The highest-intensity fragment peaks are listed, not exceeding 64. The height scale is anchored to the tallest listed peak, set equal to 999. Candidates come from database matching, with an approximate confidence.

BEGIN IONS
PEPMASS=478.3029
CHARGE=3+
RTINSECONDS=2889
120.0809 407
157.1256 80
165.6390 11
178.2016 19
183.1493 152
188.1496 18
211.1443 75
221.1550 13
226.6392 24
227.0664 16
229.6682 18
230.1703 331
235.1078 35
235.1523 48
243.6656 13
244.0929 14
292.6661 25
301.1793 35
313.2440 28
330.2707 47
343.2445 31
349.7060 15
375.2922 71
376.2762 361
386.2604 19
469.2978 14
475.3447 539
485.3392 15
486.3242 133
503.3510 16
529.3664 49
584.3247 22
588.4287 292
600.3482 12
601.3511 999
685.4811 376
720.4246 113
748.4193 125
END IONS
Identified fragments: 376.28 (y(1) +K[TMT6plex]), 475.34 (y(2) +V), 588.43 (y(3) +L), 685.48 (y(4) +P), 343.24 (y(4)^2), 486.32 (b(2) +K[TMT6plex]Q), 243.67 (b(2)^2), 601.35 (b(3) +D), 301.18 (b(3)^2), 748.42 (b(4) +F), 469.30 (b(2)-17), 235.15 (b(2)-17^2), 584.32 (b(3)-17), 292.67 (b(3)-17^2), 330.27 (a(1)), 720.42 (a(4)), 183.15 (internal-PL-28), 211.14 (internal-PL), 244.09 (internal-QD), 120.08 (immonium F), 230.17 (intact tag)
Peptide matches: {"K[TMT6plex]QDFPLVK[TMT6plex]": "45%", "[TMT6plex]-KQDFPLVK[TMT6plex]": "45%"}
Positional isomers that this scan does not fully resolve.
Protein: V-type proton ATPase subunit E 1 (Atp6v1e1, P50518)
Residues: 138-145
Species: Mus musculus

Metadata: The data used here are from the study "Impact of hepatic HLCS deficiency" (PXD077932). The biological source of the sample is Mus musculus. The sample: run type: fraction series; material: liver; genotype: Hlcs floxed; time: 24 h fasted; tmt mix: eGFP-injected control and iCre-injected Hlcs liver knockout; fraction: 6. For digestion, trypsin was used. Spectra from Orbitrap Fusion Lumos, fragmentation method HCD.